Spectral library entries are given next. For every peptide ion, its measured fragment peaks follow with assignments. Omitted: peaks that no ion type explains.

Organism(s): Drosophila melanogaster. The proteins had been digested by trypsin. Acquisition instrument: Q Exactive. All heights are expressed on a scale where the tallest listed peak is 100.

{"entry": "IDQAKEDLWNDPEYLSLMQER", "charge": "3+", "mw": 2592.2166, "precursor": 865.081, "peaks": [[229.118,14,"b2"],[330.166,12,"y5-NH3 2+"],[390.165,16,"int(PEY)"],[432.221,10,"y3"],[563.263,38,"y4"],[633.316,14,"y10 2+"],[676.344,32,"y5"],[685.346,13,"b6"],[763.376,100,"y6"],[800.380,22,"b7"],[876.457,76,"y7"],[913.462,35,"b8"],[1006.993,25,"b17-H2O 2+"],[1039.511,93,"y8"],[1099.557,17,"b9"],[1168.566,23,"y9"],[1265.614,68,"y10"],[1328.611,29,"b11"],[1380.662,19,"y11"]]}
Posterior probability: 99%

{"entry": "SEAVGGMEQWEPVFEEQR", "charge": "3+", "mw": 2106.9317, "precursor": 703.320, "peaks": [[159.092,40,"immonium W"],[175.120,6,"y1"],[189.087,18,"a2"],[217.082,40,"b2"],[288.120,19,"b3"],[303.178,8,"y2"],[452.727,7,"y7 2+"],[561.263,8,"y4"],[708.335,28,"y5"],[807.396,10,"y6"],[889.379,8,"b9"],[904.452,100,"y7"],[1033.497,14,"y8"],[1219.579,9,"y9"]]}
Posterior probability: 99%